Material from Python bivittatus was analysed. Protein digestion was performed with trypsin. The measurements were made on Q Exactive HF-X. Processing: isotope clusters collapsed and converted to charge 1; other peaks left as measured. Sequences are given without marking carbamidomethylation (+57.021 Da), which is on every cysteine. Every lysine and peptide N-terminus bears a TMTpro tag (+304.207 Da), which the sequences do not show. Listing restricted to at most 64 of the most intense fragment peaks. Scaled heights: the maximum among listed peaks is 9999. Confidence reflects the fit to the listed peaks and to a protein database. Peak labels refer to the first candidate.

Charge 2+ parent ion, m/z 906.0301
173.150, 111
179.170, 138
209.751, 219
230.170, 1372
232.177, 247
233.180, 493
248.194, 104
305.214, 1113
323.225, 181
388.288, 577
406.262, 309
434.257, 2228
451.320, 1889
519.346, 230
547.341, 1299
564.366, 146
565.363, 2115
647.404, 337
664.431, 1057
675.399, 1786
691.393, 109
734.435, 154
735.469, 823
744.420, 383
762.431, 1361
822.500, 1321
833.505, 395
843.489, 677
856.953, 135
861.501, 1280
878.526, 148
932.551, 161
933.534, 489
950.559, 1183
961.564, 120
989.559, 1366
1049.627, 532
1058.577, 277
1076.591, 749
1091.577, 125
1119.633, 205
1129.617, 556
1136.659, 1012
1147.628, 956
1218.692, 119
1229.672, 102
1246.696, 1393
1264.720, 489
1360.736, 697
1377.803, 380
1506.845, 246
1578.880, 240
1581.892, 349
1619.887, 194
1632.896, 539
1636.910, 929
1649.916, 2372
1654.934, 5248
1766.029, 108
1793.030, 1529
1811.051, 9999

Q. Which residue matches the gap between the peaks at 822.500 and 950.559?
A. The gap equals 128.059 and corresponds to glutamine (Q), which has a residue mass of 128.059.

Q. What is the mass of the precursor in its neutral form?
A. Result 1810.046 Da; calc: (m/z − 1.00728) × 2.

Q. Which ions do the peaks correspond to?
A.
305.21  whole tag
406.26  a1
434.26  b1
451.32  y1
519.35  a2
547.34  b2
565.36  y2
647.40  a3
664.43  y3
675.40  b3
734.44  a4
735.47  y4
744.42  b4-H2O
762.43  b4
822.50  y5
833.51  a5
843.49  b5-H2O
861.50  b5
932.55  y6-H2O
933.53  y6-NH3
950.56  y6
961.56  a6
989.56  b6
1049.63  y7
1058.58  b7-H2O
1076.59  b7
1119.63  y8-NH3
1129.62  b8-H2O
1136.66  y8
1147.63  b8
1229.67  b9-NH3
1246.70  b9
1264.72  y9
1360.74  b10
1377.80  y10
1811.05  p

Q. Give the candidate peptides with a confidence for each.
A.
1. ELQSVQSAVNK: firm, 99%

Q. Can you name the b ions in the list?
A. b1, b2, b3, b4, b5, b6, b7, b8, b9 and b10.

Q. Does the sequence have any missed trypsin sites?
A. None.

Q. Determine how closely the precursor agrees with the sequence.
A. By calculation the m/z is 906.0296, which means an error of +0.6 ppm.

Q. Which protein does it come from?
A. Titin (TTN, A0A9F5I8Y1), residues 4886 to 4896.